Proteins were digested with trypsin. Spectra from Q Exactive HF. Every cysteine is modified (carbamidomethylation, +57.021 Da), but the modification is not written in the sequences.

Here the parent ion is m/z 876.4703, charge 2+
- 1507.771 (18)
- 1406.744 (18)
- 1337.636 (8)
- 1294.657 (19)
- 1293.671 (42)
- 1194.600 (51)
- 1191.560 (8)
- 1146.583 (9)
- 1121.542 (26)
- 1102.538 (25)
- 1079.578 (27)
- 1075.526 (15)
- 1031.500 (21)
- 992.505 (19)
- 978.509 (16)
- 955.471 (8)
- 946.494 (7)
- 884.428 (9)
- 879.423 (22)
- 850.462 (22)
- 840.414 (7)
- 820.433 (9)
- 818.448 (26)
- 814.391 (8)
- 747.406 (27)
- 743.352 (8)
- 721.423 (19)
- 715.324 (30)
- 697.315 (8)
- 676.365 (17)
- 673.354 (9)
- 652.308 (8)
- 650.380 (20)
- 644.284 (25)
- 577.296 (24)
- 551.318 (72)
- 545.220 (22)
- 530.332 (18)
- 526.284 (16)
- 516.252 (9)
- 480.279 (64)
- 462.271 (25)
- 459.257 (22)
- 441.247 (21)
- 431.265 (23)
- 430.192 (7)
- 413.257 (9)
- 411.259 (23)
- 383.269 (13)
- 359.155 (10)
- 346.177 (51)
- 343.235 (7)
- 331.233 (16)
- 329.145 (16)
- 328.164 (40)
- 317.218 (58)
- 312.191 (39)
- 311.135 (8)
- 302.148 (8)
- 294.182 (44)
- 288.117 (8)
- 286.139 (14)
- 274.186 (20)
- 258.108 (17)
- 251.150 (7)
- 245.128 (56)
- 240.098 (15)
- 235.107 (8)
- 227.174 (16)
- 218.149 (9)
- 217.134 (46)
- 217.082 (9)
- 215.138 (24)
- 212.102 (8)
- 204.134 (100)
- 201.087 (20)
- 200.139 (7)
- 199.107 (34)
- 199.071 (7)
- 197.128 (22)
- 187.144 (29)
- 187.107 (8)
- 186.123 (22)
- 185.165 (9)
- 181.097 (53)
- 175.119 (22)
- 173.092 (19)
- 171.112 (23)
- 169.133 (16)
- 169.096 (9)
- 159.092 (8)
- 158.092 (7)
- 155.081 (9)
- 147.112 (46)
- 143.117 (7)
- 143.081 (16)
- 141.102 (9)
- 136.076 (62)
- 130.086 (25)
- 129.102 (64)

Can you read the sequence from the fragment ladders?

A neutral mass of 1750.926 Da follows from the precursor at m/z 876.4703 with charge 2+.

Reading from the C-terminal end, the y series starts at water plus a proton (19.018):
y1 147.112: +128.094 = K
y2 204.134: +57.022 = G
y3 317.218: +113.084 = L/I
y4 480.279: +163.061 = Y
y5 551.318: +71.039 = A
y6 650.380: +99.062 = V
y7 721.423: +71.043 = A
y8 850.462: +129.039 = E
y9 978.509: +128.047 = Q
y11 1194.600: +216.091 = a gap consistent with D + T, or E + S
y12 1293.671: +99.071 = V
y13 1406.744: +113.073 = L/I
Remaining mass between the last y ion and MH+: 345.19 = a gap (residues unknown)

b ladder as read from the N-terminus, with a proton (1.007) as the base:
b2 245.128: +244.121 = a gap consistent with F + P, or L/I + M
b3 346.177: +101.049 = T
b4 459.257: +113.080 = L/I
b6 673.354: +214.097 = a gap consistent with D + V
b? 1031.500: +358.146 = a gap (residues unknown)
b? 1102.538: +71.038 = A

The complement of y 1194.600 lies 115.01 from b 673.354: D
The complement of y 978.509 lies 101.08 from b 673.354: T

Together the steps give <244.121>TLVDTQEAVAYLGK, with each open stretch written as its mass. L stands for leucine or isoleucine, which have the same mass.

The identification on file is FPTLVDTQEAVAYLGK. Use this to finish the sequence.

Gap 244.121 -> FP (244.121)
Peptide mass: 1750.914 Da (calculated).

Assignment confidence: 90%
Assignments: {"y1-H2O": 129.102, "y1-NH3": 130.086, "imm(Y)": 136.076, "AV-CO internal": 143.117, "y1": 147.112, "AV internal": 171.112, "EA-CO internal": 173.092, "PT-H2O internal": 181.097, "y2-H2O": 186.123, "y2-NH3": 187.107, "TL-CO internal": 187.144, "TL-H2O internal": 197.128, "DT-H2O internal": 199.071, "PT internal": 199.107, "EA internal": 201.087, "y2": 204.134, "TL internal": 215.138, "DT internal": 217.082, "a2": 217.134, "AY internal": 235.107, "QE-H2O internal": 240.098, "b2": 245.128, "QE internal": 258.108, "PTL-H2O internal": 294.182, "QEA-H2O internal": 311.135, "PTL internal": 312.191, "y3": 317.218, "b3-H2O": 328.164, "QEA internal": 329.145, "b3": 346.177, "TQE internal": 359.155, "PTLV internal": 411.259, "TQEA internal": 430.192, "a4": 431.265, "b4-H2O": 441.247, "b4": 459.257, "y4-H2O": 462.271, "y4": 480.279, "PTLVD internal": 526.284, "y5": 551.318, "y6": 650.380, "b6": 673.354, "y7": 721.423, "y8": 850.462, "y9": 978.509, "b9": 1031.500, "y10": 1079.578, "b10": 1102.538, "y11": 1194.600, "y12": 1293.671, "y13": 1406.744, "y14": 1507.771}